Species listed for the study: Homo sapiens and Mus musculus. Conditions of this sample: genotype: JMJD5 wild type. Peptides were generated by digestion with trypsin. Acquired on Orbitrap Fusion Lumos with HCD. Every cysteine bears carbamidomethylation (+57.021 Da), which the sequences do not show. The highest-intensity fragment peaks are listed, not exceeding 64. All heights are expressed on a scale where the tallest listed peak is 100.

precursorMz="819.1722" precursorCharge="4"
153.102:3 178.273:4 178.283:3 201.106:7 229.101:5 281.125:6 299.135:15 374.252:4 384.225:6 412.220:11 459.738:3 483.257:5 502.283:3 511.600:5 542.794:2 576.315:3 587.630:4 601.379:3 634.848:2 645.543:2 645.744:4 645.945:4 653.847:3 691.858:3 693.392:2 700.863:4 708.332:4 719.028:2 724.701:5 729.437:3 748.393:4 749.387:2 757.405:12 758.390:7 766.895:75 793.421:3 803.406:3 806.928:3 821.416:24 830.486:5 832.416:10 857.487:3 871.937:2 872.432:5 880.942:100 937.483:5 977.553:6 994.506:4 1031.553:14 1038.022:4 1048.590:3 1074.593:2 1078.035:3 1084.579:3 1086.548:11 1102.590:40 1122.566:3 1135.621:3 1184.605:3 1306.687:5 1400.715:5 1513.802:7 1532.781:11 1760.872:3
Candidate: TGSPLDHLPIAPSNLPMPEGNSAFTQQVRAK (confidence 99%)
Modified residues: none | Molecular formula: C143H229N41O45S | Monoisotopic mass: 3272.6612 Da | Error: -0.5 ppm | Matched intensity: 88% | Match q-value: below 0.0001 | Observed mass: 3272.660 Da | Order not shown by the fragments: T1-H7, P18-E19, G20-N21, Q27-V28, R29-K31
Peak identities: 201.11 = PM-CO internal, 229.10 = PM internal, 281.13 = PSN-H2O internal, 299.14 = PSN internal, 374.25 = y(3), 412.22 = PSNL internal, 459.74 = b(9) 2+, 511.60 = y(14) 3+, 542.79 = b(11)-H2O 2+, 576.32 = PLDHL internal, 587.63 = y(16) 3+, 601.38 = y(5), 653.85 = y(12) 2+, 691.86 = b(14)-H2O 2+, 700.86 = b(14) 2+, 708.33 = b(7), 724.70 = y(20) 3+, 729.44 = y(6), 757.41 = b(15) 2+, 766.90 = y(14) 2+, 793.42 = a(8), 803.41 = b(8)-H2O, 821.42 = b(8), 830.49 = y(7), 832.42 = y(15) 2+, 871.94 = y(16)-H2O 2+, 872.43 = y(16)-NH3 2+, 880.94 = y(16) 2+, 937.48 = y(17) 2+, 977.55 = y(8), 994.51 = y(18) 2+, 1031.55 = b(10), 1038.02 = y(19) 2+, 1048.59 = y(9), 1074.59 = a(11), 1078.04 = y(20)-NH3 2+, 1084.58 = b(11)-H2O, 1086.55 = y(20) 2+, 1102.59 = b(11), 1135.62 = y(10), 1306.69 = y(12), 1400.72 = b(14), 1513.80 = b(15), 1532.78 = y(14), 1760.87 = y(16)